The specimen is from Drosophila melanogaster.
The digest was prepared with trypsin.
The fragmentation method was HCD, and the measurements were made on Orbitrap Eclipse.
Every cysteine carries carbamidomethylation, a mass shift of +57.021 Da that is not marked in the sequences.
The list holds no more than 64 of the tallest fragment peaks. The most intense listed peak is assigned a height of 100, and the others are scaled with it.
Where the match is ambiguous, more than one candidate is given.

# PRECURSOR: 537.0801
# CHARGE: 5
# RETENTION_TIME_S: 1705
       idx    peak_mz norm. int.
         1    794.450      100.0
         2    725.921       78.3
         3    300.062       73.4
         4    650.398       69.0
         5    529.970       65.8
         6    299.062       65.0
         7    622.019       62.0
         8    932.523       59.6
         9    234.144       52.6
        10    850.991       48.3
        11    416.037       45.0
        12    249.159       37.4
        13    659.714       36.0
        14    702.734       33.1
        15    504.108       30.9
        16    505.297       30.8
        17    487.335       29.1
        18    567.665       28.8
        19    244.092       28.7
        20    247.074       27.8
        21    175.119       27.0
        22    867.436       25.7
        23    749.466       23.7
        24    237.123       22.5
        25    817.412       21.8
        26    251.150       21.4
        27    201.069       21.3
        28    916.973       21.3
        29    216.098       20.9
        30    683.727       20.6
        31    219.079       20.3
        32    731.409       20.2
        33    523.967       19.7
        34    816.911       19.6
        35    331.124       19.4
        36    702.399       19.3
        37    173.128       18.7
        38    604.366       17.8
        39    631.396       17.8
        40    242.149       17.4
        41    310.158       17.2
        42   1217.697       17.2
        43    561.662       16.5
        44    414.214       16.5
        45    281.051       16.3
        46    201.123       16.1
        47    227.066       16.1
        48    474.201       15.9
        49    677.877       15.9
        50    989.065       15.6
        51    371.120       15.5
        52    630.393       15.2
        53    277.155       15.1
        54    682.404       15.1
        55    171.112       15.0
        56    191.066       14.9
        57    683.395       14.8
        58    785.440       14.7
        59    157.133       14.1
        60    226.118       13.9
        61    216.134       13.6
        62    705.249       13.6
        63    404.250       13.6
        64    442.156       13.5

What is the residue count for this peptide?
24 amino acid residues.

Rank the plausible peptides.
MDQDSGAIYLHSVYRNVKVTGISK 99%

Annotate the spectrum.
{"y(2)": 234.144, "y(4)": 404.250, "y(5)": 505.297, "y(6)": 604.366, "y(12)(2+)": 682.404, "y(13)(2+)": 725.921, "y(14)(2+)": 794.450, "y(14)(3+)": 529.970, "y(15)(2+)": 850.991, "y(15)(3+)": 567.665, "y(16)(2+)": 932.523, "y(16)(3+)": 622.019, "y(17)(2+)": 989.065, "y(17)(3+)": 659.714, "y(18)(3+)": 683.395, "y(19)(3+)": 702.399, "y(20)(3+)": 731.409, "b(2)": 247.074, "b(7)": 705.249, "y(2)-18": 216.134, "y(14)-18(2+)": 785.440, "a(2)": 219.079, "GI internal": 171.112, "VT-28 internal": 173.128, "VT internal": 201.123, "SGA internal": 216.098, "GAI internal": 242.149, "DQ internal": 244.092, "IY-28 internal": 249.159, "LH internal": 251.150, "IY internal": 277.155, "QDS internal": 331.124, "YLH internal": 414.214, "y(18)(3+) isotope": 683.727, "y(19)(3+) isotope": 702.734}

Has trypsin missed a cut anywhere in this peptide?
2, on the C-terminal side of R15 and K18.

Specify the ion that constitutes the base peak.
The ion y(14)(2+) accounts for m/z 794.450: the last 14 residues (HSVYRNVKVTGISK), charge 2+.

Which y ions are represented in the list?
y2, y4, y5, y6, y12, y13, y14, y15, y16, y17, y18, y19 and y20.

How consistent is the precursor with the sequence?
-0.1 ppm, based on a calculated m/z of 537.0801.